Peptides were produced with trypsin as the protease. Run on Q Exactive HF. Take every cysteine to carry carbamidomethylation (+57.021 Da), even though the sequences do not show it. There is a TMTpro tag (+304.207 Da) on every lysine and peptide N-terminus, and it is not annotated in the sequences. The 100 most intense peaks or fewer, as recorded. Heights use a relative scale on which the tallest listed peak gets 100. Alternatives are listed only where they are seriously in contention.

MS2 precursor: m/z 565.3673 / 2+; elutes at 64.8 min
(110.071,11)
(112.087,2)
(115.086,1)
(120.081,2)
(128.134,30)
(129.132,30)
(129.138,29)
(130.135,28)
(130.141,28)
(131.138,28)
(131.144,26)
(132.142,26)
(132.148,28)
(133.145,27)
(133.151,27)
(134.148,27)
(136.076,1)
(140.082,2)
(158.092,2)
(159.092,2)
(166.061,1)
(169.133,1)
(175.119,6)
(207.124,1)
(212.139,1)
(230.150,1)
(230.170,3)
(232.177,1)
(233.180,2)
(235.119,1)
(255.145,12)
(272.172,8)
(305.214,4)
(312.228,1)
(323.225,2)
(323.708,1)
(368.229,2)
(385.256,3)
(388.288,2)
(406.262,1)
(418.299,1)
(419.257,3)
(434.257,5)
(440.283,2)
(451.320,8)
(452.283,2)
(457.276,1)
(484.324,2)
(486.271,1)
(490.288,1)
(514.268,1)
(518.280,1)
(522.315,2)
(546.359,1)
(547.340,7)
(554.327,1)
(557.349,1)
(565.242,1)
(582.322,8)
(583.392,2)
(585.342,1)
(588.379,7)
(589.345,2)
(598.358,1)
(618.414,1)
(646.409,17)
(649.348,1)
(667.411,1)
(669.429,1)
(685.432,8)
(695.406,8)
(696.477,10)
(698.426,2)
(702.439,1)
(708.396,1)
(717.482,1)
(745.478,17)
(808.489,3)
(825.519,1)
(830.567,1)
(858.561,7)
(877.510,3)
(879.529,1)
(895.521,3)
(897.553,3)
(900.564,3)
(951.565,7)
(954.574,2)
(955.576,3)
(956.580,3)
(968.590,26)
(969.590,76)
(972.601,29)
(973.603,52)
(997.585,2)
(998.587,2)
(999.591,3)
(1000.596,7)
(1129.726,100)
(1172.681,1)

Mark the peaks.
y1 (175.119); y2 (272.172); y3 (385.256); y4 (484.324); y5 (583.392); y6 (696.477); b1 (434.257); b2 (547.340); b3 (646.409); b4 (745.478); b5 (858.561); y1-NH3 (158.092); y2-NH3 (255.145); y3-NH3 (368.229); a1 (406.262); a3 (618.414); a4 (717.482); a5 (830.567); p (1129.726); imm(R-NH3) (112.087); intact tag (305.214); reporter ion (128.134); reporter ion (129.132); reporter ion (129.138); reporter ion (130.135); reporter ion (130.141); reporter ion (131.138); reporter ion (131.144); reporter ion (132.142); reporter ion (132.148); reporter ion (133.145); reporter ion (133.151); reporter ion (134.148)

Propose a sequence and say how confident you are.
ELVVLPR
ID confidence: confident

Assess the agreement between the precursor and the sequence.
Theory gives m/z 565.3668; the error is then +0.8 ppm.